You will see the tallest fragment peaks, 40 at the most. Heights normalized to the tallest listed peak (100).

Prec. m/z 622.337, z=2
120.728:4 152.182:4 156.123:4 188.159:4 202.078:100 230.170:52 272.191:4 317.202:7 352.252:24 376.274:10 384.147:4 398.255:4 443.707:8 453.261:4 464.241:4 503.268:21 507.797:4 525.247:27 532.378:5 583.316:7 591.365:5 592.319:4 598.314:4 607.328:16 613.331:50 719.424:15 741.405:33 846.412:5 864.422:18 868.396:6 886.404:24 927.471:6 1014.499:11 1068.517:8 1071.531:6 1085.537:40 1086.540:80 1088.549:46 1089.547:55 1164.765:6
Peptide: [TMT6plex]-SADQSQK[TMT6plex] + a sodium ion in place of a proton (+21.982 Da) (site open)
Estimated confidence: 0.45
Measured neutral mass: 1242.659 Da
Peak annotations: intact tag at 230.170 | b1 at 317.202 | y1 at 376.274 | y6++ at 464.241 | b3 at 525.247 | y3 at 591.365 | p-H2O++ at 613.331 | y4 at 719.424 | b6 at 868.396 | y6 at 927.471

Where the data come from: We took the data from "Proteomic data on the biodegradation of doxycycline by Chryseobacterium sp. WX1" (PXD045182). The sample is from Chryseobacterium sp. P567. Sample details: strain: WX1; material: cells; time: 24 h; medium: doxycycline degradation medium. The proteins were cleaved with trypsin. Fragment spectra were generated by HCD and measured on Orbitrap Exploris 480.